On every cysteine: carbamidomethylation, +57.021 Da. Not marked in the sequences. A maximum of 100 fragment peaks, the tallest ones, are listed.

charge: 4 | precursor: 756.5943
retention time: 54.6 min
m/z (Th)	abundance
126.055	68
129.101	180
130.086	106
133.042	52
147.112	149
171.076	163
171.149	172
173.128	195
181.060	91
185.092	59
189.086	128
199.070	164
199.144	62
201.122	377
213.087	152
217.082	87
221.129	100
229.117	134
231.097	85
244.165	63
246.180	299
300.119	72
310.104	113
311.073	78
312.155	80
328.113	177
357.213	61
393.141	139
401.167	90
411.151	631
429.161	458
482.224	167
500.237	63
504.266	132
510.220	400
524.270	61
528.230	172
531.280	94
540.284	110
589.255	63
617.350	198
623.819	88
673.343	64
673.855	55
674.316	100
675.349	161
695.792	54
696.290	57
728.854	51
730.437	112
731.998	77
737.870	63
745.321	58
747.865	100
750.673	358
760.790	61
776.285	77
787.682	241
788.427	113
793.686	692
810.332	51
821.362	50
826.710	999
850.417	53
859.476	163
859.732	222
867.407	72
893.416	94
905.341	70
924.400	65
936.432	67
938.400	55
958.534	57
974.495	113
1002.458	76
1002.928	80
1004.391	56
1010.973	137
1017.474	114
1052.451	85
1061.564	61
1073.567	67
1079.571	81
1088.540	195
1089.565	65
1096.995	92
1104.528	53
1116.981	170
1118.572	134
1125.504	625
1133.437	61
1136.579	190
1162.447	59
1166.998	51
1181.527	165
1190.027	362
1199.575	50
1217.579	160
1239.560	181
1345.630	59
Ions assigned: y1 = 147.112, y2 = 246.180, y4 = 504.266, y5 = 617.350, y6 = 730.437, y7 = 859.476, y8 = 974.495, y9 = 1088.540, y10 = 1217.579, y11(2+) = 673.343, y12(2+) = 737.870, y16(2+) = 1010.973, y16(3+) = 674.316, y18(2+) = 1096.995, y19(2+) = 1125.504, y19(3+) = 750.673, y20(2+) = 1190.027, y20(3+) = 793.686, y21(2+) = 1239.560, y21(3+) = 826.710, y22(3+) = 859.732, y23(3+) = 893.416, y24(3+) = 936.432, b2 = 217.082, y1-18 = 129.101, y1-17 = 130.086, y3-18 = 357.213, y10-18 = 1199.575, y12-18(2+) = 728.854, y16-17(2+) = 1002.458, b2-18 = 199.070, b3-18 = 328.113, b4-18 = 429.161, b5-18 = 528.230, a2 = 189.086, internal VV-28 = 171.149, internal TV-28 = 173.128, internal VV = 199.144, internal TV = 201.122, internal ET-18 = 213.087, internal VE = 229.117, internal ET = 231.097, Imm-C(cam) = 133.042
Suggested sequence: ESETVVEGGDCKEEEKENDEIIEEVK
Match confidence: very strong
Other contenders: -
Modifications: only the fixed ones | Error: +1.1 ppm | Explained intensity: 59% | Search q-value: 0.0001 | Protein's organism: Pisum sativum | Neutral mass: 3022.348 Da | Order taken from the database: E1-S2, G9-D10, C11-E14

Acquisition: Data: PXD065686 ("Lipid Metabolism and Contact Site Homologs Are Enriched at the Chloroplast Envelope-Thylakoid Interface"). The sample was obtained from Lathyrus oleraceus. Sample conditions: material: chloroplast membrane fraction; extract: sucrose gradient membrane fraction, in-gel tryptic digest. Proteins were cut into peptides with trypsin. The spectra were recorded on Orbitrap Eclipse.